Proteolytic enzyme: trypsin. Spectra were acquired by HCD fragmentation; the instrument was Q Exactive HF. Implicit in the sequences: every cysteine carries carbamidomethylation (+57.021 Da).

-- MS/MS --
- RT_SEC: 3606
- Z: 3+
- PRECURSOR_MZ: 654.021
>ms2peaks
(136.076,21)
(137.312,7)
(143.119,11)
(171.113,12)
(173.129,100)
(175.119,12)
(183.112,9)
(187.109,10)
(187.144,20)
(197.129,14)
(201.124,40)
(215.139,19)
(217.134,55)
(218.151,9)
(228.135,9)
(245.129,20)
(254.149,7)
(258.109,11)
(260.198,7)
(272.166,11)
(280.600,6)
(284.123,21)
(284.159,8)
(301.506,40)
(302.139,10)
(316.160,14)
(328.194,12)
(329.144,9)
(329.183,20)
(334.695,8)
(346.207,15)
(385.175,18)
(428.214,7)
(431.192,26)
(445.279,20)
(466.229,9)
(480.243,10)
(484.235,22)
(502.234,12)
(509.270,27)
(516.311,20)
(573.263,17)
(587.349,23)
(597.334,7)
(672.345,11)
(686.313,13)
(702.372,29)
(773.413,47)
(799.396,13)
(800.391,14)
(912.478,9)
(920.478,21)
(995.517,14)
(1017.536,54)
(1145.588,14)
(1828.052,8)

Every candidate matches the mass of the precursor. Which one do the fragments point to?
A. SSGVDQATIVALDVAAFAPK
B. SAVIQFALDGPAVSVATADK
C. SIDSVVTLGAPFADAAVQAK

C, namely SIDSVVTLGAPFADAAVQAK. Matched fragment ions of the b and y series: 0 for A, 0 for B and 12 for C.

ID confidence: 99%
Interpreted peaks:
mz,ion
218.15,y2
346.21,y3
445.28,y4
516.31,y5
587.35,y6
773.41,y8
920.48,y9
1017.54,y10
509.27,y10++
1145.59,y12
201.12,b2
702.37,b7
328.19,y3-H2O
329.18,y3-NH3
183.11,b2-H2O
385.18,b4-H2O
484.24,b5-H2O
173.13,a2
143.12,internal-LG-CO
171.11,internal-LG
187.11,internal-SV
187.14,internal-TL-CO
197.13,internal-TL-H2O
215.14,internal-TL
217.13,internal-PF-CO
228.14,internal-VQ
245.13,internal-PF
258.11,internal-ADA
329.14,internal-ADAA
431.19,internal-PFAD
573.26,internal-PFADAA